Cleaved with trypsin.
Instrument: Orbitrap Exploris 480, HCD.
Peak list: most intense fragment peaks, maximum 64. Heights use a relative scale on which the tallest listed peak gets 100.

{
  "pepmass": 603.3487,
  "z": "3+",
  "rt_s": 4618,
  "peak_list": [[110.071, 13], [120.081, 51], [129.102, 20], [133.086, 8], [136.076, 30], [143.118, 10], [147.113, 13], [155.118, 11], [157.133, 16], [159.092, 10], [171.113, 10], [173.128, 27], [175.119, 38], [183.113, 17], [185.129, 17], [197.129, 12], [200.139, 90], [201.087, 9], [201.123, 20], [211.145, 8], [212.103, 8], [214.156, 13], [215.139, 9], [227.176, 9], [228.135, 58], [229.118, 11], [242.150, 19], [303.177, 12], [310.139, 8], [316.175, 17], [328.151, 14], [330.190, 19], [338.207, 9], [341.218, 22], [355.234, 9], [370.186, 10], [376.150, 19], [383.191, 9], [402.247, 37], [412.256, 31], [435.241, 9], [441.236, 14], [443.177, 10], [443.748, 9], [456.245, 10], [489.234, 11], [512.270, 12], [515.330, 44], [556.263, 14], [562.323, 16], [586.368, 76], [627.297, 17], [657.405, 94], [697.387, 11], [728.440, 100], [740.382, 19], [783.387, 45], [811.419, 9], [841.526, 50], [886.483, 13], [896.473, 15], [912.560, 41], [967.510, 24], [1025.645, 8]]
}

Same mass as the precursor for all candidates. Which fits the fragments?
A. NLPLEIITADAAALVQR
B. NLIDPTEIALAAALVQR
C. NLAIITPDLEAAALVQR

Option B. The matched b and y ions number 8 for A, 16 for B and 9 for C.

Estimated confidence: confident, 99%
Peak identities: 157.133 = internal IA-CO, 175.119 = y1, 185.129 = internal IA, 200.139 = a2, 201.123 = internal ID-CO, 227.176 = internal LI, 228.135 = b2, 229.118 = internal ID, 303.177 = y2, 310.139 = internal PTE-H2O, 328.151 = internal PTE, 341.218 = b3, 355.234 = internal AALV, 402.247 = y3, 412.256 = internal ALVQ, 441.236 = internal PTEI, 443.177 = internal DPTE, 456.245 = b4, 512.270 = internal PTEIA, 515.330 = y4, 586.368 = y5, 657.405 = y6, 728.440 = y7, 783.387 = b7, 841.526 = y8, 896.473 = b8, 912.560 = y9, 967.510 = b9, 1025.645 = y10